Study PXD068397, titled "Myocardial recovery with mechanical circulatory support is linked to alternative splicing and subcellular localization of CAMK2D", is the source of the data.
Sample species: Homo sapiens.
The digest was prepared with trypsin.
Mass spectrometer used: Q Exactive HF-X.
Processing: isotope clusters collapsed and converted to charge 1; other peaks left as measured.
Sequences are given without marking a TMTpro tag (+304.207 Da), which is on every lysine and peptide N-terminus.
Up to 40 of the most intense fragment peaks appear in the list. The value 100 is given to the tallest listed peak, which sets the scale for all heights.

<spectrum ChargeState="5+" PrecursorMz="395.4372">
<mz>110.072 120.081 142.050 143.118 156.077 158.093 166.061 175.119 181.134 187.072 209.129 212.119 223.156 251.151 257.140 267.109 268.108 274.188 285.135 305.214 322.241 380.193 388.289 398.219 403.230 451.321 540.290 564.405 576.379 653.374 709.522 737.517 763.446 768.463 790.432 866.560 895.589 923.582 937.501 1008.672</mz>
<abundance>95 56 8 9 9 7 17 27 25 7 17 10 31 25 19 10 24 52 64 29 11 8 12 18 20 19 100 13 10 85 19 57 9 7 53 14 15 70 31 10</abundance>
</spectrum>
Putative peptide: KQ[+0.9840]GIFHIHEVR
Conf.: 0.99
Mods: deamidation on Q2
Precursor mass error: -0.4 ppm
Bond coverage: 10 of 10
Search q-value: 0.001
Protein's organism: Homo sapiens
Precursor neutral mass: 1972.150 Da
Annotation: 175.119 [y1]; 274.188 [y2]; 403.230 [y3]; 540.290 [y4]; 653.374 [y5]; 790.432 [y6]; 937.501 [y7]; 737.517 [b1]; 866.560 [b2]; 923.582 [b3]; 158.093 [y1-NH3]; 709.522 [a1]; 895.589 [a3]; 187.072 [internal Q[+0.9840]G]; 223.156 [internal HI-CO]; 251.151 [internal HI]; 257.140 [internal FH-CO]; 267.109 [internal HE]; 285.135 [internal FH]; 380.193 [internal IHE]; 398.219 [internal IFH]; 110.072 [imm(H)]; 120.081 [imm(F)]; 305.214 [tag ion]